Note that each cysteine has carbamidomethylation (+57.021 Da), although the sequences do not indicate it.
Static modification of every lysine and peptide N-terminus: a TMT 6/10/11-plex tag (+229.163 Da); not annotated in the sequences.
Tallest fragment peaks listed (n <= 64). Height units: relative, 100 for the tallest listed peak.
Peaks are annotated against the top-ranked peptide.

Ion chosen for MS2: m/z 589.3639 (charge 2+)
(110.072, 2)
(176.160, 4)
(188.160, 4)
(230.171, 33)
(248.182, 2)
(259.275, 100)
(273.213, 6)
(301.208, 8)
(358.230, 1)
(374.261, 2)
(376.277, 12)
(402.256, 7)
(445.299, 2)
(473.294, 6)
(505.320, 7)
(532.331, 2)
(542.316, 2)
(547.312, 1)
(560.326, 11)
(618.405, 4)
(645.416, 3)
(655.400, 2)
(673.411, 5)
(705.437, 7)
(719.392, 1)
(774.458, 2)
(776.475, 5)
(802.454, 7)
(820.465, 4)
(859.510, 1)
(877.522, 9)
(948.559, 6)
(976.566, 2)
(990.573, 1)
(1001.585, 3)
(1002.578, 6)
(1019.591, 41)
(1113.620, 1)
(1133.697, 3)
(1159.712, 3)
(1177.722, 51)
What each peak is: 376.277 y1+ +K; 505.320 y2+ +E; 618.405 y3+ +L; 705.437 y4+ +S; 776.475 y5+ +A; 877.522 y6+ +T; 301.208 b1+ +A; 402.256 b2+ +T; 473.294 b3+ +A; 560.326 b4+ +S; 673.411 b5+ +L; 802.454 b6+ +E; 859.510 y6-H2O+; 542.316 b4-H2O+; 655.400 b5-H2O+; 273.213 a1+; 374.261 a2+; 445.299 a3+; 532.331 a4+; 645.416 a5+; 774.458 a6+; 1177.722 parent+; 230.171 whole tag
Candidate sequences:
- ATASLEK (confidence 99%)
Monoisotopic mass: 1176.7120 Da
Matched intensity: 51%
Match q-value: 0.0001
From protein: NADH dehydrogenase-like protein YjlD (yjlD, P80861)
Location: 214-220
Residues whose order the peaks leave open: none

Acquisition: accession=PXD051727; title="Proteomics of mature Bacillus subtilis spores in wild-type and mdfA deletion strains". Source organism: Bacillus subtilis PY79. Conditions of this sample: strain: PY79; material: mature spores; extract: high pH reversed-phase peptide fraction; fraction: 4. Protease for the digest: trypsin. Instrument = Orbitrap Fusion.